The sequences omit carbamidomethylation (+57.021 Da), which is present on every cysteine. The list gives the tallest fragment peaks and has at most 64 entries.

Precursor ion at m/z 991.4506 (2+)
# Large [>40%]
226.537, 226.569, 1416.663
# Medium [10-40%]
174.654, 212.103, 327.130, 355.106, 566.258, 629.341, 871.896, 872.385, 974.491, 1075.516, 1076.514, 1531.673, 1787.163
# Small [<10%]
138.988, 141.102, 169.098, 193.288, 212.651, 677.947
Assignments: 629.34 y6, 974.49 y9, 1075.52 y10, 1416.66 y13, 1531.67 y14, 871.90 y16^2, 169.10 b2, 566.26 b6, 141.10 a2, 327.13 internal-PND
What it could be:
#1 APAPNDPDETVMDSNPGVR, fairly high, 90%
Mods: none | Theoretical neutral mass: 1980.8847 Da | Precursor mass error: +1.0 ppm | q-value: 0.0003 | Precursor neutral mass: 1980.887 Da | Stretches of unproven order: A1-P2, P4-N5, P7-E9, V11-D13, S14-R19

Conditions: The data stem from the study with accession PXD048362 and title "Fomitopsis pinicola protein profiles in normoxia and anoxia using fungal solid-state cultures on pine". Sampled organism(s): Fomitopsis pinicola. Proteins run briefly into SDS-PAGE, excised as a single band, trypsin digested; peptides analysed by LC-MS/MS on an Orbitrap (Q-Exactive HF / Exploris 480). For digestion, trypsin was used. Note that the instrument was Orbitrap Exploris 480.